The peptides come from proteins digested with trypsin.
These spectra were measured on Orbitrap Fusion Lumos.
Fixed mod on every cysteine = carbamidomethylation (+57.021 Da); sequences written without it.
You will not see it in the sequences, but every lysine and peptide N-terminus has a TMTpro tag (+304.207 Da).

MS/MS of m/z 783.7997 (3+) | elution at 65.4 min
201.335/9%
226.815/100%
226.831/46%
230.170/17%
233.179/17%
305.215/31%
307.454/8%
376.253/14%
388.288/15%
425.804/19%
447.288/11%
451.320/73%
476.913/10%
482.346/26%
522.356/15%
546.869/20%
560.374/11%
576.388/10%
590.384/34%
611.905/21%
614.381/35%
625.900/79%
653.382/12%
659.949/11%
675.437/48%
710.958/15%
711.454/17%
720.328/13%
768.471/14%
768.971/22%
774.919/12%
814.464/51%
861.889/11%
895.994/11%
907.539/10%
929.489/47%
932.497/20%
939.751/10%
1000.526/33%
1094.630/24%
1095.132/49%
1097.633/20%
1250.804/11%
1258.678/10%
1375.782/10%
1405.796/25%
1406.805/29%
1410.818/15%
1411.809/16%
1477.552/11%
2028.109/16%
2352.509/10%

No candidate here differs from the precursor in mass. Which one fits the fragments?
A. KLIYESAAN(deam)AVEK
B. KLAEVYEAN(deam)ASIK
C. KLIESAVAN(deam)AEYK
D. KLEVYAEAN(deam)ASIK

Choice C, KLIESAVAN(deam)AEYK.

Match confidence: 99%
Peaks accounted for: 305.215 (whole tag), 425.804 (b2^2+), 451.320 (y1), 482.346 (b3^2+), 546.869 (b4^2+), 590.384 (b5^2+), 614.381 (y2), 625.900 (b6^2+), 675.437 (b7^2+), 710.958 (b8^2+), 711.454 (b8^2+ isotope), 768.471 (b9^2+), 768.971 (b9^2+ isotope), 814.464 (y4), 929.489 (y5), 1000.526 (y6), 1250.804 (b6)